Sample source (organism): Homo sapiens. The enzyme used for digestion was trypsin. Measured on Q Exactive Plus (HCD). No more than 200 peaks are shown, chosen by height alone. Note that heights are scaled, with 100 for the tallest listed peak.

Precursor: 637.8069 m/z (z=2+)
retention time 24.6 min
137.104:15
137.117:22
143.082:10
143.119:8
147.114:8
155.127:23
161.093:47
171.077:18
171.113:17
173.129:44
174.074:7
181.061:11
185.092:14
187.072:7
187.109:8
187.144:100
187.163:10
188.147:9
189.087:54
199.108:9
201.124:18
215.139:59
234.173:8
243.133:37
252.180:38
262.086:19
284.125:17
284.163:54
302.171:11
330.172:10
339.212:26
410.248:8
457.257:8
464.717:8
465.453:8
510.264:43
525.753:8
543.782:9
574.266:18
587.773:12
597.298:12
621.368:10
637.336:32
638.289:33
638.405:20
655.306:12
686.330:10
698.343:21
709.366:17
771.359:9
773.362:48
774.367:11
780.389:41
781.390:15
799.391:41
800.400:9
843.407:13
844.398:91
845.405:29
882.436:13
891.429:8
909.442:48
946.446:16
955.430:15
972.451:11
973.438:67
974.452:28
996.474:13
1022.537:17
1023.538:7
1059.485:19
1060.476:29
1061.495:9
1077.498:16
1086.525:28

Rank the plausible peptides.
TSLEASM(+15.99)EASPK(+8.01)
Confidence: 0.99

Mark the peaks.
137.12 [y1-H2O]; 155.13 [y1]; 161.09 [a2]; 171.08 [b2-H2O]; 189.09 [b2]; 252.18 [y2]; 284.16 [b3-H2O]; 302.17 [b3]; 339.21 [y3]; 410.25 [y4]; 686.33 [y6]; 709.37 [y7-CH4SO]; 773.36 [y7]; 774.37 [y7 iso1]; 844.40 [y8]; 845.41 [y8 iso1]; 909.44 [y9-CH4SO]; 955.43 [y9-H2O]; 973.44 [y9]; 1086.53 [y10]

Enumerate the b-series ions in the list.
b2 and b3.